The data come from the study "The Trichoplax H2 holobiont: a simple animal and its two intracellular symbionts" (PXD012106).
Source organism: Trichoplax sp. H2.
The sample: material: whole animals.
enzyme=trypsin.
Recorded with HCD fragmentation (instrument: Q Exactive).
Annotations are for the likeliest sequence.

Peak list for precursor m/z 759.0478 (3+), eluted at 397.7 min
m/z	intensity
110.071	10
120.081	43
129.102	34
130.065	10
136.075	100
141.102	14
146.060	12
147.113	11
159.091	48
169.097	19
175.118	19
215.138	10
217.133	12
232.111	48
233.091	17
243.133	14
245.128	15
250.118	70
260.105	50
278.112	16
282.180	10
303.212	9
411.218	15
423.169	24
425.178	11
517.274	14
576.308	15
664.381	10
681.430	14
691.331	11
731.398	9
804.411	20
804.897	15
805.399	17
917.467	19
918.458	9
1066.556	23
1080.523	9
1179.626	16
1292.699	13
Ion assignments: immonium F (120.081); y1-H2O (129.102); immonium Y (136.075); y1 (147.113); a2 (250.118); b2-H2O (260.105); b2 (278.112); y2 (303.212); b3 (425.178); y5 (576.308); y6 (691.331); y7 (804.411); y16-NH3^2 (917.467); y9 (1066.556); y10 (1179.626); y11 (1292.699)
Candidates, best first:
1. NYFENTDVLIYVIDSADRK, firm
Modified residues: none; Molecular formula: C102H155N25O34; Monoisotopic mass: 2274.1168 Da; Error: +2.1 ppm; Matched intensity: 54%; Neutral mass: 2274.122 Da; Residues the ladder does not order: N1-Y2, E4-V8, Y11-V12, S15-D17